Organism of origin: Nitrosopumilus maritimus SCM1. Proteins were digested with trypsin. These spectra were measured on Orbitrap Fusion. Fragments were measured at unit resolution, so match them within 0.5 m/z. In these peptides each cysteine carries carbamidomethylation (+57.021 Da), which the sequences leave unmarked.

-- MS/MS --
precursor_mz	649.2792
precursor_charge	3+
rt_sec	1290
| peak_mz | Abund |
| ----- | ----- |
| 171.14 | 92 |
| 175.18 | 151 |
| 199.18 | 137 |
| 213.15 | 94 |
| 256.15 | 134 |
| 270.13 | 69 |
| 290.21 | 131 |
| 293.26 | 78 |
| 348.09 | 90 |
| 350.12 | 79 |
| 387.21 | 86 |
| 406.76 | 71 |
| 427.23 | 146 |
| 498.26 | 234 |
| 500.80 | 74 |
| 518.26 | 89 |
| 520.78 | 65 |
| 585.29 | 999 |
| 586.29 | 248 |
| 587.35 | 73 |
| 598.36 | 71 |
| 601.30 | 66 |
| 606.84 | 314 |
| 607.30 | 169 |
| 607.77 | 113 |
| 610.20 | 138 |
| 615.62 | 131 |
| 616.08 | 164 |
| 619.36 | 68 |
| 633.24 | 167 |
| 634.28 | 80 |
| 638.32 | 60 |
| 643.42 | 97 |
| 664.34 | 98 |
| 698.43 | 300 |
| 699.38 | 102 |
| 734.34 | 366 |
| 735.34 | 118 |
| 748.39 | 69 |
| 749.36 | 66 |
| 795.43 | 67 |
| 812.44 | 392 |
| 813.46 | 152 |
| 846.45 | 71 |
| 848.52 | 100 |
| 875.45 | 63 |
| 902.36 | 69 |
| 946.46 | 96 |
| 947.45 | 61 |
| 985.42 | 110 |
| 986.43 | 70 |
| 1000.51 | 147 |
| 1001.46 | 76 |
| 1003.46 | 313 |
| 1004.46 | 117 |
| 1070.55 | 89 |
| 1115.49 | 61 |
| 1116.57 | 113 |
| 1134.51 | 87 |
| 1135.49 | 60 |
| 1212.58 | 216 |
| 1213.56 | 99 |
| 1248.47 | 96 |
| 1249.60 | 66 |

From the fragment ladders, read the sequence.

The neutral mass is 1944.816 Da for the 3+ precursor at m/z 649.2792.

From the C-terminus, the y series, with water plus one proton (19.018) as its origin:
y1 175.18: +156.16 = R
y2 290.21: +115.03 = D
y3 427.23: +137.02 = H
y4 498.26: +71.03 = A
y5 585.29: +87.03 = S
y6 698.43: +113.14 = L/I
y7 812.44: +114.01 = N
y9 1000.51: +188.07 = perhaps G + M, or S + T (order unknown)
y10 1115.49: +114.98 = D
y11 1212.58: +97.09 = P
Delta mass, final y ion to intact peptide (MH+): 733.24 = an unassigned stretch

The b series is read from the N-terminus and starts from a proton (1.007):
b2 199.18: +198.17 = perhaps P + T, or V + V (order unknown)
b3 256.15: +56.97 = G
b4 387.21: +131.06 = M
b6 619.36: +232.15 = perhaps M + T (order unknown)
b7 734.34: +114.98 = D
b9 946.46: +212.12 = perhaps D + P, or L/I + V (order unknown)
b10 1003.46: +57.00 = G
b11 1134.51: +131.05 = M
b12 1248.47: +113.96 = N

The steps fix [198.17 Da]GM[232.15 Da]DPDGMNLSAHDR, where a mass stands for residues that they leave open. Read L as L or I.

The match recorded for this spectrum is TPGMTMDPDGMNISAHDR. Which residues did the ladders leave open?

- TP: calculated 198.100, observed 198.17
- TM: calculated 232.088, observed 232.15
Whole peptide: calculated 1944.813 Da, measured 1944.816.

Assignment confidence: 0.99
Annotation:
175.18 y1
290.21 y2
427.23 y3
498.26 y4
585.29 y5
293.26 y5++
698.43 y6
812.44 y7
406.76 y7++
1000.51 y9
500.80 y9++
1115.49 y10
1212.58 y11
606.84 y11++
664.34 y12++
520.78 y14+++
199.18 b2
256.15 b3
387.21 b4
619.36 b6
734.34 b7
946.46 b9
1003.46 b10
1134.51 b11
1248.47 b12
795.43 y7-NH3
601.30 b6-H2O
985.42 b10-H2O
171.14 a2
643.42 p-H2O+++
586.29 y5 M+1
699.38 y6 M+1
735.34 b7 M+1
813.46 y7 M+1
947.45 b9 M+1
986.43 b10-H2O M+1
1001.46 y9 M+1
1004.46 b10 M+1
1135.49 b11 M+1
1213.56 y11 M+1
1249.60 b12 M+1